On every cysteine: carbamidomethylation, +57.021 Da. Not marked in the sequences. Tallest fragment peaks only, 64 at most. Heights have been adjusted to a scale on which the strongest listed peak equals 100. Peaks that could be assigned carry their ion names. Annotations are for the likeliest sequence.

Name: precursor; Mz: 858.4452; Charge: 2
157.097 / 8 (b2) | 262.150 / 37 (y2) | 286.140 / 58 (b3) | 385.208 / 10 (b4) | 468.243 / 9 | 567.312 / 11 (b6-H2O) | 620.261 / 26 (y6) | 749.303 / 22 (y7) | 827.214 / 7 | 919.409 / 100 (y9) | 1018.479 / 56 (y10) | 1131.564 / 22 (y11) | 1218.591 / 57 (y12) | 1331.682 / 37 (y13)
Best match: VGEVLSLVGLEGEGDSR 99%
Modified residues: none
Chemical formula: C72H122N20O28
Precursor error: +1.2 ppm
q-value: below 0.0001

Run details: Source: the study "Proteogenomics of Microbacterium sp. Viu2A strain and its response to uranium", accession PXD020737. Sampled organism(s): Microbacterium sp. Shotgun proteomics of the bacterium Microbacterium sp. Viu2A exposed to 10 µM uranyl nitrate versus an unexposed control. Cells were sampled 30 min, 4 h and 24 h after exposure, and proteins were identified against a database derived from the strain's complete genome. Conditions of this sample: strain: Viu2A. enzyme=trypsin. Instrument: Q Exactive HF.